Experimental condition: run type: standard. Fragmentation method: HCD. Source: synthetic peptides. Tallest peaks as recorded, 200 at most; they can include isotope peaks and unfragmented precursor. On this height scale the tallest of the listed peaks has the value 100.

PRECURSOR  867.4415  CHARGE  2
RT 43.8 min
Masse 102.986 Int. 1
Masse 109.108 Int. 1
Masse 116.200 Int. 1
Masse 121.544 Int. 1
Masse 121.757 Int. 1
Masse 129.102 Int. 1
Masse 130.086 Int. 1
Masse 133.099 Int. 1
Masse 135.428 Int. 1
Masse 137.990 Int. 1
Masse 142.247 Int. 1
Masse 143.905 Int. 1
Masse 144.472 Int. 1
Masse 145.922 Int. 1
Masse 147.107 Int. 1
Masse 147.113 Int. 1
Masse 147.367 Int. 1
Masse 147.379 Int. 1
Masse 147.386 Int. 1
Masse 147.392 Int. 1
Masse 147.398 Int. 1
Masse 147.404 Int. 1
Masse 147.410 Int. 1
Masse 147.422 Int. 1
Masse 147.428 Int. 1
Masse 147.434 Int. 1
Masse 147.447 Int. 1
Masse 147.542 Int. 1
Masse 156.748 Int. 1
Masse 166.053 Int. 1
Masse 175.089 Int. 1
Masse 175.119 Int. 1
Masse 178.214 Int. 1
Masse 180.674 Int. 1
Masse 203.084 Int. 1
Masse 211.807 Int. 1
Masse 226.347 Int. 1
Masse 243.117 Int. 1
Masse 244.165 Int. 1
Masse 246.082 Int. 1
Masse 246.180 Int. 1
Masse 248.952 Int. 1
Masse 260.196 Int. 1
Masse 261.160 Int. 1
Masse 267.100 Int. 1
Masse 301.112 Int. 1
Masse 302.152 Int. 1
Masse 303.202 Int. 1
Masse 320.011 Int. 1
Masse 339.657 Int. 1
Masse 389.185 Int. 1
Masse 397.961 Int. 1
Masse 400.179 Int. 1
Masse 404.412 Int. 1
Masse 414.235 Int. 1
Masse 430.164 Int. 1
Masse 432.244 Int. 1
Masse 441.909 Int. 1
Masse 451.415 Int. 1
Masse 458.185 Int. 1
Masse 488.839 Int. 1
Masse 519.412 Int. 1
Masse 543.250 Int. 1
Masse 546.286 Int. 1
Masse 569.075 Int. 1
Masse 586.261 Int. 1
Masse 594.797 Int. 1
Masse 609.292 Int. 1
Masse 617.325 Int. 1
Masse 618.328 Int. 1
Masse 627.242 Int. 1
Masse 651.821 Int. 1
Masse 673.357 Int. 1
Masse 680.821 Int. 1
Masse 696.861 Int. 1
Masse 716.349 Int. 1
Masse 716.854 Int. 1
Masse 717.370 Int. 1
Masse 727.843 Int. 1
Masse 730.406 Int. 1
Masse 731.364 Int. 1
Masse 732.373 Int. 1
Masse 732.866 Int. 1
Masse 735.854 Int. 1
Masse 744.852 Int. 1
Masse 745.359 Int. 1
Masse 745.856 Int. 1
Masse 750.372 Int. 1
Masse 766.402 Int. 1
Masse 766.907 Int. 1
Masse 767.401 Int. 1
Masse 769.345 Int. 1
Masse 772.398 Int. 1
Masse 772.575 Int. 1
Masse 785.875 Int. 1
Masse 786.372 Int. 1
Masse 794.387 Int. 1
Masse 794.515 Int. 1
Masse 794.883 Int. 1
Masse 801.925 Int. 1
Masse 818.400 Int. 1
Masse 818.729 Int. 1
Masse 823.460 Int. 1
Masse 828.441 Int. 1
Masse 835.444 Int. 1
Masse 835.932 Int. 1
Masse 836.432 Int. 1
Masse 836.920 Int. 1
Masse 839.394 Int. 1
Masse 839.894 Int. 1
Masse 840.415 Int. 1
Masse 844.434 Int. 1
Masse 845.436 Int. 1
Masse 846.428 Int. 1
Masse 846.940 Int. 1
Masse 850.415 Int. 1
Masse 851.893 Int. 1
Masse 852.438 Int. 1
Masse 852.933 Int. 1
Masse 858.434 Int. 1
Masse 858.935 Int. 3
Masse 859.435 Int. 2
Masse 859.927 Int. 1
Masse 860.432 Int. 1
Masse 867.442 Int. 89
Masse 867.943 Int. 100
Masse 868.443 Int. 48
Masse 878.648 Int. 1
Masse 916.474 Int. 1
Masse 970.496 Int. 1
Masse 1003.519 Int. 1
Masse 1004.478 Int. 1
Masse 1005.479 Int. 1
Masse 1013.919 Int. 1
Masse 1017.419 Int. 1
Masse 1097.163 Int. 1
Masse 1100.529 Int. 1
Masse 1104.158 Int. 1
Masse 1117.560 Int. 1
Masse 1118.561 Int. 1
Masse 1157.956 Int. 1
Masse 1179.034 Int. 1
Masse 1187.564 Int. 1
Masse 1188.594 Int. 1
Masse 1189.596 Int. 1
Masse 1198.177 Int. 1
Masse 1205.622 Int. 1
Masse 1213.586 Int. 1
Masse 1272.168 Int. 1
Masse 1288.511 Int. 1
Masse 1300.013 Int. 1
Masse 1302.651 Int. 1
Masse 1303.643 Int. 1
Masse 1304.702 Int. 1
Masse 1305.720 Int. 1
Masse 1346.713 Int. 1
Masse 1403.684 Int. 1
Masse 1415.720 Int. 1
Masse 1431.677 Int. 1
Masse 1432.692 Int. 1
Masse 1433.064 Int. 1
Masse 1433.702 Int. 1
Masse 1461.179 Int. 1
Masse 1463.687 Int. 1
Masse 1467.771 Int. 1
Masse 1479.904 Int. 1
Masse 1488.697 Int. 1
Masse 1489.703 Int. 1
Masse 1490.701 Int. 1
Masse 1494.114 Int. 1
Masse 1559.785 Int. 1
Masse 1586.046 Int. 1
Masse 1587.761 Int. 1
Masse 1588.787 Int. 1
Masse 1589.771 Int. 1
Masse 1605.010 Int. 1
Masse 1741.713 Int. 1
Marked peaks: 147.113 is y1 | 246.180 is y2 | 303.202 is y3 | 432.244 is y4 | 546.286 is y5 | 617.325 is y6 | 730.406 is y7 | 916.474 is y8 | 1003.519 is y9 | 673.357 is y11++ | 766.402 is y13++ | 801.925 is y14++ | 203.084 is b2 | 302.152 is b3 | 389.185 is b4 | 731.364 is b6 | 818.400 is b7 | 1004.478 is b8 | 1117.560 is b9 | 1188.594 is b10 | 594.797 is b10++ | 1302.651 is b11 | 651.821 is b11++ | 1431.677 is b12 | 716.349 is b12++ | 1488.697 is b13 | 744.852 is b13++ | 1587.761 is b14 | 794.387 is b14++ | 129.102 is y1-H2O | 130.086 is y1-NH3 | 414.235 is y4-H2O | 1415.720 is y12-NH3 | 1100.529 is b9-NH3 | 735.854 is b13-H2O++ | 785.875 is b14-NH3++ | 175.089 is a2 | 1403.684 is a12 | 858.434 is precursor-H2O++ | 858.935 is precursor-NH3++ | 867.442 is precursor++ | 301.112 is int. NEG | 400.179 is int. NEGV | 618.328 is y6 isotope | 716.854 is b12++ isotope | 732.373 is b6 isotope | 766.907 is y13++ isotope | 786.372 is b14-NH3++ isotope | 794.883 is b14++ isotope | 859.435 is precursor-NH3++ isotope | 867.943 is precursor++ isotope | 868.443 is precursor++ 2nd isotope | 1005.479 is b8 isotope | 1118.561 is b9 isotope | 1189.596 is b10 isotope | 1303.643 is b11 isotope | 1432.692 is b12 isotope | 1433.702 is b12 2nd isotope | 1489.703 is b13 isotope | 1490.701 is b13 2nd isotope
Sequence: MAVSWRSWLANEGVK (99%)
Chemical formula: C78H120N22O21S; Calculated mass: 1732.8719 Da; Mass error: -2.0 ppm; Share of listed intensity explained: 93%; Order not fixed by the main ion series: W5-R6